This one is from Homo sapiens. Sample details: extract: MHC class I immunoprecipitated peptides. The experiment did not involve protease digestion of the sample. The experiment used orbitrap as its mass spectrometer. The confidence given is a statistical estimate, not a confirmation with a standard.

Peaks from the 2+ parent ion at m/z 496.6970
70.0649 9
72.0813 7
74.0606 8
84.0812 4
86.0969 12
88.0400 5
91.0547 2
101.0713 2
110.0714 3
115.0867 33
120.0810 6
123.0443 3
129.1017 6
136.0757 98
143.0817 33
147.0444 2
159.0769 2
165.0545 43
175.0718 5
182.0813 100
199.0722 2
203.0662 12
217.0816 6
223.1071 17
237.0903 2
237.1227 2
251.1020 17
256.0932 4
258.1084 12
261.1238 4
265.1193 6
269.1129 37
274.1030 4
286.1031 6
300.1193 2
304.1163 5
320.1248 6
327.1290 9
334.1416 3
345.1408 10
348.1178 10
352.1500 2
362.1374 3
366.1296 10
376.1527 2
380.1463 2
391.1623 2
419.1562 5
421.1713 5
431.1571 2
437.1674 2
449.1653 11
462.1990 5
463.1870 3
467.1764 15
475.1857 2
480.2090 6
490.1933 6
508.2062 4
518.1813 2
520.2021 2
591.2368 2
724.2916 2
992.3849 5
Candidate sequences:
- AADSYTDSY (99%)
Molecular formula: C42H57N9O19; Monoisotopic mass: 991.3771 Da; Precursor mass error: +2.4 ppm; Bond coverage: 6 of 8; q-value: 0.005; Source protein: Protein SON (SON, P18583); Protein's organism: Homo sapiens; Precursor neutral mass: 991.379 Da; Stretches of unproven order: T6-D7
Matched peaks: 74.0606 is imm(T) | 88.0400 is imm(D) | 115.0867 is a2 | 136.0757 is imm(Y) | 143.0817 is b2 | 175.0718 is internal DS-CO | 182.0813 is y1 | 199.0722 is internal TD-H2O | 203.0662 is internal DS | 217.0816 is internal TD | 237.1227 is internal YT-CO | 251.1020 is y2-H2O | 256.0932 is internal ADS-H2O | 258.1084 is b3 | 265.1193 is internal YT | 269.1129 is y2 | 274.1030 is internal ADS | 286.1031 is internal TDS-H2O | 304.1163 is internal TDS | 327.1290 is b4-H2O | 334.1416 is internal SYT-H2O | 345.1408 is b4 | 352.1500 is internal SYT | 362.1374 is internal YTD-H2O | 366.1296 is y3-H2O | 380.1463 is internal YTD | 437.1674 is internal ADSY | 467.1764 is y4-H2O | 480.2090 is a5 | 490.1933 is b5-H2O | 508.2062 is b5 | 591.2368 is b6-H2O | 992.3849 is p